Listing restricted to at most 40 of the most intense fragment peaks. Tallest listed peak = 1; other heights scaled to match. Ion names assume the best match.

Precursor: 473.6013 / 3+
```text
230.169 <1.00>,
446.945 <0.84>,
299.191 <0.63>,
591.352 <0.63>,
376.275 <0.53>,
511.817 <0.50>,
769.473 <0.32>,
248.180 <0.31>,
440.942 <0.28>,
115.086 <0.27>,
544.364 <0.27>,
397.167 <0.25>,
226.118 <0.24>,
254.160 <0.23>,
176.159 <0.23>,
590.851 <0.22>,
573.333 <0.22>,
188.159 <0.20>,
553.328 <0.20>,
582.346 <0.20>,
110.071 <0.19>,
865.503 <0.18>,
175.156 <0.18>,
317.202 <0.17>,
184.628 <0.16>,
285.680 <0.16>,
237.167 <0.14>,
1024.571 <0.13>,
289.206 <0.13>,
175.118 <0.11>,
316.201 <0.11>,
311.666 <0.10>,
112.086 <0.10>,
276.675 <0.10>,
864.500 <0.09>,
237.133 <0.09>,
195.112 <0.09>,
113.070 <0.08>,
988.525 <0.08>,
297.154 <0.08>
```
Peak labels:
| m/z | ion |
|---|---|
| 376.275 | y1 +K(+229.16) |
| 237.167 | y2²⁺ +P |
| 544.364 | y3 +A |
| 769.473 | y5 +PQ |
| 511.817 | y7²⁺ +PR |
| 397.167 | b1 +(+229.16)-S(+79.97) |
| 276.675 | b3-H3PO4²⁺ |
| 440.942 | p-H3PO4³⁺ |
| 297.154 | internal PQA |
| 112.086 | R-NH3 immonium |
| 230.169 | cleaved tag |
Likeliest peptide: (+229.16)-S(+79.97)PRPQAPK(+229.16) (prob. 99%)
Mods: a TMT 6/10/11-plex tag on the N-terminus, phosphorylation on S1 and a TMT 6/10/11-plex tag on K8 | Elemental formula: C54[13C]8H106N15[15N]2O18P | Explained intensity: 35% | Backbone bonds with an ion: 5 of 7 | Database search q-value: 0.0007 | Species: Homo sapiens | Neutral mass: 1417.782 Da | Cleavage: one end was not made by the enzyme | Residues the ladder does not order: P2-R3, P4-Q5

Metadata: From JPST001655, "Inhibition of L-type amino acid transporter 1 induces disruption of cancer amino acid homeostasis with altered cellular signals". Sample species: Homo sapiens. Sample conditions: material: biliary tract cancer cells; strain: KKU-213; time: 30 min; extract: Fe(III)-IMAC phosphopeptide enrichment. The peptides come from proteins digested with trypsin. Mass spectrometer used: Q Exactive.